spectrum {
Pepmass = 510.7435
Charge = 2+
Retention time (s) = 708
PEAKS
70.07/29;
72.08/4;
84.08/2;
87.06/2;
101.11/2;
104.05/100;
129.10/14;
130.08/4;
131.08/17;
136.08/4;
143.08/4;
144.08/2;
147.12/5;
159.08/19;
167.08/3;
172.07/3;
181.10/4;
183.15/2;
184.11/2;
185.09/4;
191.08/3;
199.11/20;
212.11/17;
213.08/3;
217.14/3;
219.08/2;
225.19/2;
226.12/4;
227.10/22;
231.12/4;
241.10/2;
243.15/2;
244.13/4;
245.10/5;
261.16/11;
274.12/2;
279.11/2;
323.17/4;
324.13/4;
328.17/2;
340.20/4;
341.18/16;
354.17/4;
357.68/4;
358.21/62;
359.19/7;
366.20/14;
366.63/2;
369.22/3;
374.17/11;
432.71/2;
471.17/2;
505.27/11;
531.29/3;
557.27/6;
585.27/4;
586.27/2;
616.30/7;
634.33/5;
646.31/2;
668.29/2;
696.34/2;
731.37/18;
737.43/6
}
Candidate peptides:
#1 SAMPEFPNK (prob. 0.99)
Elemental formula: C45H69N11O14S | Calculated monoisotopic mass: 1019.4746 Da | Mass error: -2.1 ppm | Explained intensity: 71% | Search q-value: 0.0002 | Protein: Cytochrome c oxidase subunit 4 (412396, A0A7M7LQ69) | Termini: one end was not made by the enzyme | Stretches of unproven order: S1-A2
Ions assigned:
- imm(P), 70.07
- imm(K-17), 84.08
- imm(K), 101.11
- imm(M), 104.05
- y(1)-18, 129.10
- y(1)-17, 130.08
- a(2), 131.08
- y(1), 147.12
- b(2), 159.08
- int PN-28, 184.11
- int PN, 212.11
- y(2)-18, 243.15
- y(2)-17, 244.13
- y(2), 261.16
- y(3)-18, 340.20
- y(3)-17, 341.18
- y(6)-17^2, 357.68
- y(3), 358.21
- y(6)^2, 366.20
- int PEF, 374.17
- y(4), 505.27
- int PEFPN, 585.27
- int PEFPN M+1, 586.27
- y(5)-18, 616.30
- y(5), 634.33
- y(6), 731.37

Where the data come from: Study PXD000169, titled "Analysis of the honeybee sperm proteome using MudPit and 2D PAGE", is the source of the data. Organism(s): Apis mellifera. Recorded for this sample: material: sperm; time: adult male, 2-3 weeks after emergence; method: MudPIT, strong cation exchange then C18, Agilent QTOF. Protease: trypsin.